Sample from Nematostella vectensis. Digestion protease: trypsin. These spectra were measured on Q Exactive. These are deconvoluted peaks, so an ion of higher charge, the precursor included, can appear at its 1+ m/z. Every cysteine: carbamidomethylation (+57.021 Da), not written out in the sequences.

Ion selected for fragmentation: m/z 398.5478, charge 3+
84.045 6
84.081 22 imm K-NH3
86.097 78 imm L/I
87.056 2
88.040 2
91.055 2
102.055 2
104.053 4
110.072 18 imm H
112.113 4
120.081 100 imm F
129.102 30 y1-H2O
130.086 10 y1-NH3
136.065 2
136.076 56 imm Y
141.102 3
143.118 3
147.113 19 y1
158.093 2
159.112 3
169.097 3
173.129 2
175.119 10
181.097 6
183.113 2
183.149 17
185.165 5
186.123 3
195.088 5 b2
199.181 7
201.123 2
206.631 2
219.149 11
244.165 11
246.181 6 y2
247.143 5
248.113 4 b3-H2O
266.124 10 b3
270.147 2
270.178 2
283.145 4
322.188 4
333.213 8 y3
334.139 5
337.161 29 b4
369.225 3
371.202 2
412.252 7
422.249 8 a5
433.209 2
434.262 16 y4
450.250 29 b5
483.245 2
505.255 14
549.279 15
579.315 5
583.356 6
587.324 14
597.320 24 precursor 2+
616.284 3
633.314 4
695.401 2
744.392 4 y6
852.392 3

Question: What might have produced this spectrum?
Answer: HGAALFYTSVK, almost certain

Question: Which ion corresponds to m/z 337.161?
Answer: m/z 337.161 is assigned as b4, that is, the first 4 residues (HGAA), charge 1+.

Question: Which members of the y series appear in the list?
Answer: y1, y2, y3, y4 and y6.

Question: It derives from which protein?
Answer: Dynein light intermediate chain (NEMVEDRAFT_v1g40628, A7RRH9), residues 226 to 236.